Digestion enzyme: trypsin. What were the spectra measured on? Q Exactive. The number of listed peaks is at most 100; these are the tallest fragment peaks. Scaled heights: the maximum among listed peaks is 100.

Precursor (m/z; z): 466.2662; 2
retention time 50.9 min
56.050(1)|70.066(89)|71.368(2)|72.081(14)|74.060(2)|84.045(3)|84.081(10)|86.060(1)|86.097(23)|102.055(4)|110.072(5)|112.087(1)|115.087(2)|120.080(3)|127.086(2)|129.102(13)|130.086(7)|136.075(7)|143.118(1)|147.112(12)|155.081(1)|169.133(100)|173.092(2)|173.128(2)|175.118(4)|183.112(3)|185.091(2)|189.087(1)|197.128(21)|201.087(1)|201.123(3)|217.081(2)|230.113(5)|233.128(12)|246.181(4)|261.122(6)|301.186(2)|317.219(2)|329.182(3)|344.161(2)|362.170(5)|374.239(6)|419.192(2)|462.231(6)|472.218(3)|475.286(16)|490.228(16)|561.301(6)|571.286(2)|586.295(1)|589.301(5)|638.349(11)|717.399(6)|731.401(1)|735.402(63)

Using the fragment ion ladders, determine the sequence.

The 2+ precursor ion, m/z 466.2662, has neutral mass 930.518 Da.

y-ion series, C-terminus onward, starting at 19.018 (water plus a proton):
y1 147.112: +128.094 = K
y2 246.181: +99.069 = V
y3 317.219: +71.038 = A
y4 374.239: +57.020 = G
y5 475.286: +101.047 = T
y6 638.349: +163.063 = Y
y7 735.402: +97.053 = P
Subtract the last y ion from the whole peptide (MH+): 196.12 = a gap that could be P + V

The steps fix <196.12>PYTGAVK, where a mass stands for residues that they leave open.

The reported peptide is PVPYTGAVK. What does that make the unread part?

PV weighs 196.121, for the gap of 196.12.
The peptide's calculated mass is 930.517 Da.

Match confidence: almost certain
Interpreted peaks:
* 70.066 = imm. P
* 72.081 = imm. V
* 74.060 = imm. T
* 84.081 = imm. K-NH3
* 129.102 = y1-H2O
* 130.086 = y1-NH3
* 136.075 = imm. Y
* 147.112 = y1
* 169.133 = a2
* 197.128 = b2
* 230.113 = TGA internal
* 233.128 = PY-CO internal
* 246.181 = y2
* 261.122 = PY internal
* 317.219 = y3
* 329.182 = TGAV internal
* 344.161 = PYT-H2O internal
* 362.170 = PYT internal
* 374.239 = y4
* 419.192 = PYTG internal
* 475.286 = y5
* 490.228 = PYTGA internal
* 589.301 = PYTGAV internal
* 638.349 = y6
* 735.402 = y7